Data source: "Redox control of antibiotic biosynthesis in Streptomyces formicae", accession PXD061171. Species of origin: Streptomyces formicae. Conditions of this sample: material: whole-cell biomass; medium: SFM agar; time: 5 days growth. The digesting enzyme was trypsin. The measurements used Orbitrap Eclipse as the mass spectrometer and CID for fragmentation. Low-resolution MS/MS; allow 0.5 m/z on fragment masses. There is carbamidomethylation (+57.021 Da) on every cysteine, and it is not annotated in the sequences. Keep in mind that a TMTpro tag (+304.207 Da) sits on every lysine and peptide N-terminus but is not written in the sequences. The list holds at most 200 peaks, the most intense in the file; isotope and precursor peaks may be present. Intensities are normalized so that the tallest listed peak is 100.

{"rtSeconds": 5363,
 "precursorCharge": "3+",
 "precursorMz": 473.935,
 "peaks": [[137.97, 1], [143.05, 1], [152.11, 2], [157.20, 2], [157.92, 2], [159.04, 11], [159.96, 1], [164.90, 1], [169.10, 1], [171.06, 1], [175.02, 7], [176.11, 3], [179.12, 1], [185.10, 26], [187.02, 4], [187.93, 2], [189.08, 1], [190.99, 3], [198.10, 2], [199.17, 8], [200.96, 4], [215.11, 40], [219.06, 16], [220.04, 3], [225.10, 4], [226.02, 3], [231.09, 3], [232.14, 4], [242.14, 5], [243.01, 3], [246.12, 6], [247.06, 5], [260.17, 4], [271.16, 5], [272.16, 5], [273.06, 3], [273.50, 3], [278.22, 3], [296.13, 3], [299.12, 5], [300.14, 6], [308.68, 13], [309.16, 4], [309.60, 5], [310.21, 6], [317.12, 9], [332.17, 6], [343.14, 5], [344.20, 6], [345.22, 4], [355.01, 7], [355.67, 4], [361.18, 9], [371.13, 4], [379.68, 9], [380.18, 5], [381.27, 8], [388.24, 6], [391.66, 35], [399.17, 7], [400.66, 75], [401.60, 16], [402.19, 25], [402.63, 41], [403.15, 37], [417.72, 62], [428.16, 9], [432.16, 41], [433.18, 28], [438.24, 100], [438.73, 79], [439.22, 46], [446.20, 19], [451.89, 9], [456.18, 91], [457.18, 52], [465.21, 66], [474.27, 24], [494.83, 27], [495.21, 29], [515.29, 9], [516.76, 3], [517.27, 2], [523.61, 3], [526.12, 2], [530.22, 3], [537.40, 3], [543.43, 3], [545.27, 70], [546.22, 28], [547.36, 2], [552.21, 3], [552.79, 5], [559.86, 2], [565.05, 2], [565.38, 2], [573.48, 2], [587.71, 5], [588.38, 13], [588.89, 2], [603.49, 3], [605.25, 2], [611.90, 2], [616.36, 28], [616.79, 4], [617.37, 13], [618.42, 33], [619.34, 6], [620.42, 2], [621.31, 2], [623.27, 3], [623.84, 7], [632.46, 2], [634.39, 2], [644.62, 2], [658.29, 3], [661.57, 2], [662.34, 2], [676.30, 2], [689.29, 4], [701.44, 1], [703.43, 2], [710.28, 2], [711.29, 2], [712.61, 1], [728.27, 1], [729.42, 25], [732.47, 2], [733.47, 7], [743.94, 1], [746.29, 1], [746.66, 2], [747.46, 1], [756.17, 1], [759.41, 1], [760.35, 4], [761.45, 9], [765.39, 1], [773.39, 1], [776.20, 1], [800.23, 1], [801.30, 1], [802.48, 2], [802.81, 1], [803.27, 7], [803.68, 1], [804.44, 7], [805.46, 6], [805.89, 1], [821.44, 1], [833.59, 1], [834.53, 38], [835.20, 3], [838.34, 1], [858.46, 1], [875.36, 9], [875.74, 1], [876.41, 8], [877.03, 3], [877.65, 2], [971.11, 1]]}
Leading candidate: ALEWALDAAR
Reliability: 0.90
Lower-ranked matches: none found
Modifications: only the fixed ones
Calculated mass: 1418.7843 Da
Backbone bonds with an ion: 7 of 9
Protein match: Universal stress protein family (KY5_0123c, A0A291Q0F1)
Species: Streptomyces formicae
Measured neutral mass: 1418.783 Da
Peak identities: 159.04 -> imm. W, 175.02 -> y1, 246.12 -> y2, 308.68 -> y6++, 317.12 -> y3, 402.19 -> y7++, 432.16 -> y4, 438.24 -> b5++, 495.21 -> b6++, 545.27 -> y5, 546.22 -> y5 M+1, 616.36 -> y6, 618.42 -> b3, 619.34 -> b3 M+1, 804.44 -> b4, 875.36 -> b5